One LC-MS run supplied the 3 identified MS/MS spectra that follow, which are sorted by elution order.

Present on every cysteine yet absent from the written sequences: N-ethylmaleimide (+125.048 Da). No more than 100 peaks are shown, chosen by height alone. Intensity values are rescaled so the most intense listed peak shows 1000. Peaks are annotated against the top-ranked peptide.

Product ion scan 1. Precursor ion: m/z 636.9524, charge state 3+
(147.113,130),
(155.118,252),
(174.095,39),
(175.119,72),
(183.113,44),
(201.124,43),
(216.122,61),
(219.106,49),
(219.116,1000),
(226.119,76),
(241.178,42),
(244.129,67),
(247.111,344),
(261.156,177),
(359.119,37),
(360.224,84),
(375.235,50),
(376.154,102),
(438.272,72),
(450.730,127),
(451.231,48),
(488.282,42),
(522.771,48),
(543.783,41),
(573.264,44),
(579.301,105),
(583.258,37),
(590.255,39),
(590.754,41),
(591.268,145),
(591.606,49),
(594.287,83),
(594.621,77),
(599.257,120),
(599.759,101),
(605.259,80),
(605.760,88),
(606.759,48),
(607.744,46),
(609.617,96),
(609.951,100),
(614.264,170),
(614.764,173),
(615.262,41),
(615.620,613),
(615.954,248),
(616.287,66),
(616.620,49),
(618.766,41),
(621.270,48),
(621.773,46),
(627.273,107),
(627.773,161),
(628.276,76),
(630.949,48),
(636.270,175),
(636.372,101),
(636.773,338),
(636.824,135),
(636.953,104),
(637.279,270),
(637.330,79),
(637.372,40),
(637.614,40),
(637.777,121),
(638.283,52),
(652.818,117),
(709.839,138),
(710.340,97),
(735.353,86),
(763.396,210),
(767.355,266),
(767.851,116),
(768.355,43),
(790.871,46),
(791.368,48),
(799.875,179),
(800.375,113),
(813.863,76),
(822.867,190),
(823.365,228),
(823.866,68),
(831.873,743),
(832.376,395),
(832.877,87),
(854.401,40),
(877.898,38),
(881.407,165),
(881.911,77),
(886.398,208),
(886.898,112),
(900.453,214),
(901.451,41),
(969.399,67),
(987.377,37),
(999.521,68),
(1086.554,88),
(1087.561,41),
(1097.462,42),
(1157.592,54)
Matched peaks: 147.113 y1 +K, 261.156 y2 +N, 360.224 y3 +V, 488.282 y4 +Q, 763.396 y7 +STS, 900.453 y8 +H, 450.730 y8 2+, 999.521 y9 +V, 1086.554 y10 +S, 543.783 y10 2+, 1157.592 y11 +A, 579.301 y11 2+, 652.818 y12 2+ +M[+15.9949], 709.839 y13 2+ +N, 767.355 y14 2+ +D, 831.873 y15 2+ +E, 881.407 y16 2+ +V, 247.111 b2 +M[+15.9949]V, 376.154 b3 +E, 244.129 y2-NH3, 735.353 y14-CH4SO 2+, 799.875 y15-CH4SO 2+, 822.867 y15-H2O 2+, 823.365 y15-NH3 2+, 183.113 b2-CH4SO, 219.116 a2, 615.620 parent-CH4SO 3+, 630.949 parent-H2O 3+, 636.953 parent 3+, 359.119 internal-EDN, 451.231 y8 2+ iso1, 615.954 parent-CH4SO 3+ iso1, 616.287 parent-CH4SO 3+ iso2, 616.620 parent-CH4SO 3+ iso3, 710.340 y13 2+ iso1, 767.851 y14 2+ iso1, 768.355 y14 2+ iso2, 800.375 y15-CH4SO 2+ iso1, 823.866 y15-NH3 2+ iso1, 832.376 y15 2+ iso1, 832.877 y15 2+ iso2, 881.911 y16 2+ iso1, 901.451 y8 iso1, 1087.561 y10 iso1
Candidate peptides:
1) M[+15.9949]VEDNM[+15.9949]ASVHSTSQVNK (confident)
Explained intensity: 60%
Organism: Drosophila melanogaster

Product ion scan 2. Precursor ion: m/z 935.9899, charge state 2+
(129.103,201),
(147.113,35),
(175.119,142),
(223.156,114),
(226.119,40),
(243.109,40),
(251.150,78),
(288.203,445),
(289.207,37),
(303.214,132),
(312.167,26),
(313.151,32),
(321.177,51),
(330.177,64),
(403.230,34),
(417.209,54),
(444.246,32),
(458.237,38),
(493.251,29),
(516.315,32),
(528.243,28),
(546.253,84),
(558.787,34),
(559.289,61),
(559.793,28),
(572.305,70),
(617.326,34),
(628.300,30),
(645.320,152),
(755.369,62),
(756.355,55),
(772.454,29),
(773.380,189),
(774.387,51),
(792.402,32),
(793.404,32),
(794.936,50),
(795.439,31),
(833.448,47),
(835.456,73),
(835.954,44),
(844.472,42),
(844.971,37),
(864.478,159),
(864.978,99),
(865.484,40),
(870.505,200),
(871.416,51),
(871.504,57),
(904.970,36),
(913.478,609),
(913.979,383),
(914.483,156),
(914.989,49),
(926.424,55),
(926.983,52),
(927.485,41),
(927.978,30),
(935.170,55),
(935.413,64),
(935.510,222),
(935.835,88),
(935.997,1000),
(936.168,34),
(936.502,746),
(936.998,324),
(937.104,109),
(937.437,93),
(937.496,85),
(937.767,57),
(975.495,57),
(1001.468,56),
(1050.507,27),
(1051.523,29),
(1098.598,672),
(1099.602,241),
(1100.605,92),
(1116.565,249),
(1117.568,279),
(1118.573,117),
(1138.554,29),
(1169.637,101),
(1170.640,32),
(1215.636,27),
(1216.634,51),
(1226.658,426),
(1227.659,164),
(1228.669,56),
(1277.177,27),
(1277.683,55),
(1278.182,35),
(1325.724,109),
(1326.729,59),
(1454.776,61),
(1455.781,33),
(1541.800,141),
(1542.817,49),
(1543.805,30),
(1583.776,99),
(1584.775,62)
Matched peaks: 175.119 y1 +R, 288.203 y2 +I, 403.230 y3 +D, 516.315 y4 +I, 870.505 y8, 1098.598 y10 +PM, 1169.637 y11 +A, 1226.658 y12 +G, 1325.724 y13 +V, 1454.776 y14 +E, 1541.800 y15 +S, 835.456 y16 2+ +K, 330.177 b3 +SNK, 417.209 b4 +S, 546.253 b5 +E, 645.320 b6 +V, 773.380 b8 +GA, 1001.468 b10 +PM, 1583.776 b16, 312.167 b3-H2O, 313.151 b3-NH3, 528.243 b5-H2O, 628.300 b6-NH3, 755.369 b8-H2O, 756.355 b8-NH3, 617.326 a6, 926.983 parent-H2O 2+, 226.119 internal-GAP, 444.246 internal-KSEV, 289.207 y2 iso1, 774.387 b8 iso1, 835.954 y16 2+ iso1, 871.504 y8 iso1, 927.485 parent-H2O 2+ iso1, 1099.602 y10 iso1, 1100.605 y10 iso2, 1170.640 y11 iso1, 1227.659 y12 iso1, 1228.669 y12 iso2, 1326.729 y13 iso1, 1455.781 y14 iso1, 1584.775 b16 iso1
Candidate peptides:
1) SNKSEVGAPMPGTVIDIR (confident)
Explained intensity: 40%
Likely co-fragmented peptide: HINQLADKLINQAQVPADTQSVDKR (3+), giving 251.150 b2, 303.214 y2, 493.251 b4, 792.402 b7, 833.448 y7, 1116.565 y10, 1215.636 y11

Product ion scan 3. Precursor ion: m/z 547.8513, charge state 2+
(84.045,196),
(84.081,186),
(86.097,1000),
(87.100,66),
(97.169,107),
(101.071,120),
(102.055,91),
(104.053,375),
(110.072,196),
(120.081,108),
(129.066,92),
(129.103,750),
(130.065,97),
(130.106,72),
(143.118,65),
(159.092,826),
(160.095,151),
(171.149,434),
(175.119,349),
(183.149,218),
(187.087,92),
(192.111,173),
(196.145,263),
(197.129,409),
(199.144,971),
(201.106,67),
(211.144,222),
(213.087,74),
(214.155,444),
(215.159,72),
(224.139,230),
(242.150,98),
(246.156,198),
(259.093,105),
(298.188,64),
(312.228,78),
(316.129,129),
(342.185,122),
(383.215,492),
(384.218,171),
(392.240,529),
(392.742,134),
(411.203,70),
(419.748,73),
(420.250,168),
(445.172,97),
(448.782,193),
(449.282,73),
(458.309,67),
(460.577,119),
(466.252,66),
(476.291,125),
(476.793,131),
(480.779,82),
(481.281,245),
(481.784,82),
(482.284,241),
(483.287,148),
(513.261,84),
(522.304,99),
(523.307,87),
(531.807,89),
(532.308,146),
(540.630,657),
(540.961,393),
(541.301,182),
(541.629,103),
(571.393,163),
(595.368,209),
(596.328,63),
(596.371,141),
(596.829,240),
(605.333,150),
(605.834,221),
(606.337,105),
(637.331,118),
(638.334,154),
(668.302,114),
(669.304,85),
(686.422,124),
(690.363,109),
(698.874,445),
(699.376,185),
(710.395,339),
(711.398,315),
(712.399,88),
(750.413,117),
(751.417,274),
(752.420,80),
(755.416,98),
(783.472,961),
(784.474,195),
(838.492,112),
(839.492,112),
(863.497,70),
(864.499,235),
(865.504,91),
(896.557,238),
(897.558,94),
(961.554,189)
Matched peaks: 175.119 y1 +R, 458.309 y4 +AVL, 571.393 y5 +L, 686.422 y6 +D, 783.472 y7 +P, 392.240 y7 2+, 896.557 y8 +L, 448.782 y8 2+, 199.144 b2 +VV, 312.228 b3 +L, 171.149 a2, 86.097 immonium L/I, 87.100 immonium L/I iso1, 392.742 y7 2+ iso1, 449.282 y8 2+ iso1, 784.474 y7 iso1, 897.558 y8 iso1
Candidate peptides:
1) VVLPDLAVLR (confident)
Explained intensity: 27%
Organism: Drosophila melanogaster
Likely co-fragmented peptide: QLWEELKDLVHAR (3+), giving 242.150 b2, 246.156 y2, 383.215 y3, 482.284 y4, 595.368 y5, 710.395 y6, 838.492 y7

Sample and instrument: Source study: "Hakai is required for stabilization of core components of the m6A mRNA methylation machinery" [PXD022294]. The analysed material came from Drosophila melanogaster. S2R+ cells depleted by dsRNA over 6 days, MG132 for 6 h before RIPA lysis; SILAC heavy/light lysates mixed 1:1, in-gel trypsin digestion, C18 StageTips; LC-MS/MS on Q Exactive Plus, MaxQuant quantification. The sample: strain: S2R+; material: cells; genotype: control knockdown (lacZ dsRNA). The sample was digested using trypsin. Spectra from Q Exactive Plus, fragmentation method HCD.